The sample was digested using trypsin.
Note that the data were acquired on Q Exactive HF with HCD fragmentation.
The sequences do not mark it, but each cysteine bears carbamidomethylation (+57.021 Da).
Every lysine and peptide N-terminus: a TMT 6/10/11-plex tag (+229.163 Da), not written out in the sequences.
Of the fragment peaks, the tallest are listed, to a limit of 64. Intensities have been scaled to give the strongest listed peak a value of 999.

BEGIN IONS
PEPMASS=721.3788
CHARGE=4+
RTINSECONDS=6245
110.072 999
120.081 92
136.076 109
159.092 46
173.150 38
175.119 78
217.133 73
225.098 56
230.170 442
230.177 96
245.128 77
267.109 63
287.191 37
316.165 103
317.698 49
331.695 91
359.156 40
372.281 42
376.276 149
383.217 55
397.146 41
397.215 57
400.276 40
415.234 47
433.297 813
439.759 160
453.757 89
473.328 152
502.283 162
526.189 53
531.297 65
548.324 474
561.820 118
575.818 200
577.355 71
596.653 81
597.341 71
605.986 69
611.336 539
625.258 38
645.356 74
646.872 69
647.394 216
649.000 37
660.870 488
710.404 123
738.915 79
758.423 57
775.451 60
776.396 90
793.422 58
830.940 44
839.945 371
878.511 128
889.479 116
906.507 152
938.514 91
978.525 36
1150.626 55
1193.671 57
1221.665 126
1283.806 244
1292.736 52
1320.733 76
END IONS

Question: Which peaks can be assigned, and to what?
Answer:
* 110.072 = imm. H
* 433.297 = y2
* 611.336 = b8++
* 660.870 = b9++
* 548.324 = y3
* 230.170 = cleaved tag
* 839.945 = b13++
* 647.394 = y4
* 575.818 = b7++
* 502.283 = b6++
* 906.507 = b5
* 376.276 = y1
* 878.511 = a5
* 1221.665 = b8
* 710.404 = b10++
* 889.479 = b5-NH3
* 136.076 = imm. Y
* 316.165 = int PFA
* 120.081 = imm. F
* 938.514 = y6
* 331.695 = b3++
* 776.396 = b4-NH3
* 453.757 = b5++
* 738.915 = b11++
* 245.128 = int PF
* 1320.733 = b9
* 645.356 = b3-NH3
* 217.133 = int PF-CO
* 605.986 = b14+++
* 531.297 = y3-NH3
* 267.109 = int HE
* 775.451 = y5
* 793.422 = b4
* 397.215 = b4++
* 1193.671 = a8
* 758.423 = y5-NH3
* 1150.626 = b7
* 1292.736 = a9
* 415.234 = int PFAV
* 830.940 = b13-H2O++
* 397.146 = int GSDH
* 359.156 = int VGSD
* 649.000 = b15+++

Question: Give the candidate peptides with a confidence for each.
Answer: FREMIPFAVVGSDHEYQVN[Deamidated]GK, probability 99%

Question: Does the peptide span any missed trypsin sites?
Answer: 1 altogether: after R2.

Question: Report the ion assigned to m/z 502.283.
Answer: At m/z 502.283 the ion is b6++, which denotes the first 6 residues (FREMIP), charge 2+.

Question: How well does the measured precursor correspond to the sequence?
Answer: The calculated m/z equals 721.3782; accordingly, the error equals +0.8 ppm.

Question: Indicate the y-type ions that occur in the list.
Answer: y1, y2, y3, y4, y5 and y6.